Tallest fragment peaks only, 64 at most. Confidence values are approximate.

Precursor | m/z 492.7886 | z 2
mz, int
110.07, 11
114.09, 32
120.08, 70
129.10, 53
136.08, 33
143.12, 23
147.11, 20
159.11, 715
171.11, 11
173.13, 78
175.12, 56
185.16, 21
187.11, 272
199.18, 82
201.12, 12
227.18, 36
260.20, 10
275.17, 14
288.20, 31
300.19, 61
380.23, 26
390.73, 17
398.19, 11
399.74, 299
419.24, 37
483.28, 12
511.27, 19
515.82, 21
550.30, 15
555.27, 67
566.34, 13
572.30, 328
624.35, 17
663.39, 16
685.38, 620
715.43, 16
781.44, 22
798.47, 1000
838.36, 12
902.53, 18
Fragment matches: 175.12 y(1) +R, 288.20 y(2) +L, 572.30 y(4) +HM[Oxidation], 685.38 y(5) +L, 798.47 y(6) +L, 399.74 y(6)++, 187.11 b(2) +SV, 300.19 b(3) +L, 555.27 y(4)-NH3, 781.44 y(6)-NH3, 159.11 a(2), 199.18 int. LL-CO, 227.18 int. LL, 398.19 int. LHM[Oxidation], 511.27 int. LLHM[Oxidation], 110.07 imm. H
Peptide call: SVLLHM[Oxidation]LR
ID confidence: 0.95
Modifications: oxidation on M6
Formula: C43H77N13O11S
Calculated mass: 983.5586 Da
Matched intensity: 86%
Organism: Methanococcus maripaludis
Residues whose order the peaks leave open: S1-V2, H5-M6

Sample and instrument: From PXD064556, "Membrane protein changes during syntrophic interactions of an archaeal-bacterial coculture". Species in the dataset: Nitratidesulfovibrio vulgaris str. Hildenborough and Methanococcus maripaludis S2. Sample conditions: treatment: monoculture; material: whole cells; medium: CCMA medium, anaerobic, 37 °C; time: stationary phase. Digestion of the proteins employed trypsin. Spectra from Orbitrap Exploris 480, fragmentation method HCD.